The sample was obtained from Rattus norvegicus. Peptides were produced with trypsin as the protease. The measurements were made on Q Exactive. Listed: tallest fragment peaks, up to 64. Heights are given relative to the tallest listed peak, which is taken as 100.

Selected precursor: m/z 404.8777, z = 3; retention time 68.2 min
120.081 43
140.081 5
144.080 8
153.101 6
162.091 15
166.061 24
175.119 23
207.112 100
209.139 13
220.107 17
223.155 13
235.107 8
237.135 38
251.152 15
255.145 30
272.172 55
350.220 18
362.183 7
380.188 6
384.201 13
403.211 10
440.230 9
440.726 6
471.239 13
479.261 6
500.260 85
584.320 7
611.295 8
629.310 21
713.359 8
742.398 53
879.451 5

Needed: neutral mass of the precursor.
1211.611 Da, where the mass equals 3 times (m/z − 1.00728).

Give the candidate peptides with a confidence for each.
VHIHPETSHR
ID confidence: almost certain, 98%

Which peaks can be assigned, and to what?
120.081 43 ?
140.081 5 ?
144.080 8 ?
153.101 6 ?
162.091 15 ?
166.061 24 ?
175.119 23 y1
207.112 100 ?
209.139 13 a2
220.107 17 ?
223.155 13 ?
235.107 8 ?
237.135 38 b2
251.152 15 ?
255.145 30 ?
272.172 55 ?
350.220 18 b3
362.183 7 ?
380.188 6 ?
384.201 13 ?
403.211 10 ?
440.230 9 ?
440.726 6 ?
471.239 13 ?
479.261 6 ?
500.260 85 y4
584.320 7 b5
611.295 8 y5-18
629.310 21 y5
713.359 8 b6
742.398 53 ?
879.451 5 ?